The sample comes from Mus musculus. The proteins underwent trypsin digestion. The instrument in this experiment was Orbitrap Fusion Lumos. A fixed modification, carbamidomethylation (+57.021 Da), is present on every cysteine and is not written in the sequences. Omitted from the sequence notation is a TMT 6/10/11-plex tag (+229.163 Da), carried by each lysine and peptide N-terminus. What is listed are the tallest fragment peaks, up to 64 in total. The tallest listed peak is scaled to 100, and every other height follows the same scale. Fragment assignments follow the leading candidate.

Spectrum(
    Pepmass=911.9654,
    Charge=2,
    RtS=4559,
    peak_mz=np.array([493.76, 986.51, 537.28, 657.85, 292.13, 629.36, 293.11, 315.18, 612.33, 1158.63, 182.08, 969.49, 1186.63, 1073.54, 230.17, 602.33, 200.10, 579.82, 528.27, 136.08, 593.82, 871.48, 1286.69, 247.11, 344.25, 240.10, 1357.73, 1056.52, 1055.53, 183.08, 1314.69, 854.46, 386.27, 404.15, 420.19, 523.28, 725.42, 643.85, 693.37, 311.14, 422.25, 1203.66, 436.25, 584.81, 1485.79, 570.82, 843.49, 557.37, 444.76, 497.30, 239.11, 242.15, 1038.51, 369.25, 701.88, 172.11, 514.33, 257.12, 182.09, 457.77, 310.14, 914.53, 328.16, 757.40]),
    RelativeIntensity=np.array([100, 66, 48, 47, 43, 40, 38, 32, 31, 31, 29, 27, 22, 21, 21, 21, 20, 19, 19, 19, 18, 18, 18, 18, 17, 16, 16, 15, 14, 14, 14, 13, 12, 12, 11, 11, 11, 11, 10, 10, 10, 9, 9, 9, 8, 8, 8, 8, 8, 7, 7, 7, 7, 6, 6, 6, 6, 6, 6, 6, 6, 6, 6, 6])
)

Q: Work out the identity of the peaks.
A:
* 182.08 = y1
* 310.14 = y2
* 386.27 = b1
* 514.33 = b2
* 629.36 = b3
* 871.48 = b5
* 986.51 = b6
* 493.76 = b6^2
* 1073.54 = b7
* 537.28 = b7^2
* 1186.63 = b8
* 593.82 = b8^2
* 1314.69 = b9
* 657.85 = b9^2
* 693.37 = b10^2
* 757.40 = b11^2
* 292.13 = y2-18
* 293.11 = y2-17
* 420.19 = y3-18
* 497.30 = b2-17
* 612.33 = b3-17
* 725.42 = b4-17
* 854.46 = b5-17
* 969.49 = b6-17
* 1055.53 = b7-18
* 1056.52 = b7-17
* 528.27 = b7-18^2
* 584.81 = b8-18^2
* 843.49 = a5
* 1158.63 = a8
* 1286.69 = a9
* 172.11 = int QA-28
* 200.10 = int QA
* 242.15 = int LQ
* 257.12 = int QQ
* 328.16 = int QAQ
* 136.08 = Imm-Y
* 230.17 = cleaved tag

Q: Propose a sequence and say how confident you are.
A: RQDLEDSLQAQQY
Posterior probability: 0.99